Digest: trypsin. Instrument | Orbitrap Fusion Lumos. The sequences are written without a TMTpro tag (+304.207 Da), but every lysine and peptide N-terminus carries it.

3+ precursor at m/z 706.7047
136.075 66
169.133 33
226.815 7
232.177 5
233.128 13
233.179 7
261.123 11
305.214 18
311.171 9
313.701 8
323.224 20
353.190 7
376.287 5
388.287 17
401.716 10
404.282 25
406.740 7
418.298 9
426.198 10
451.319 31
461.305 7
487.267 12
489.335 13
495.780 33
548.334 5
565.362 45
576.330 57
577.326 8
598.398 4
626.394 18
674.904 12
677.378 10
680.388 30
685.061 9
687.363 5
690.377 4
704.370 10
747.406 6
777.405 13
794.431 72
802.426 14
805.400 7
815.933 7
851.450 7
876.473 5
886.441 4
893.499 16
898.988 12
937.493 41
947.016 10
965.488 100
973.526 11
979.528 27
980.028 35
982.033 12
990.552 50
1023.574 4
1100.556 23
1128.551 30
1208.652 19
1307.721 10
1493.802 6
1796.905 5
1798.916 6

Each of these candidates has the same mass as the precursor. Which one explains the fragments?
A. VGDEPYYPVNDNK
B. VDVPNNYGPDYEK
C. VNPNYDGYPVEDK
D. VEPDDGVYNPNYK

A, which is VGDEPYYPVNDNK. Matched b and y fragment ions: 13 for A, 2 for B, 2 for C and 3 for D.

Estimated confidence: secure, 99%
Fragment matches: immonium Y 136.075; int(PY-CO) 233.128; int(PY) 261.123; cleaved tag 305.214; int(PVN) 311.171; a1 376.287; b1 404.282; int(PVND) 426.198; y1 451.319; b2 461.305; y6-NH3(2+) 487.267; y6(2+) 495.780; a3 548.334; y2 565.362; b3 576.330; y3 680.388; b4-H2O 687.363; y4-NH3 777.405; y4 794.431; b5 802.426; y5-NH3 876.473; y5 893.499; a6 937.493; b6 965.488; y6-NH3 973.526; y6 990.552; a7 1100.556; b7 1128.551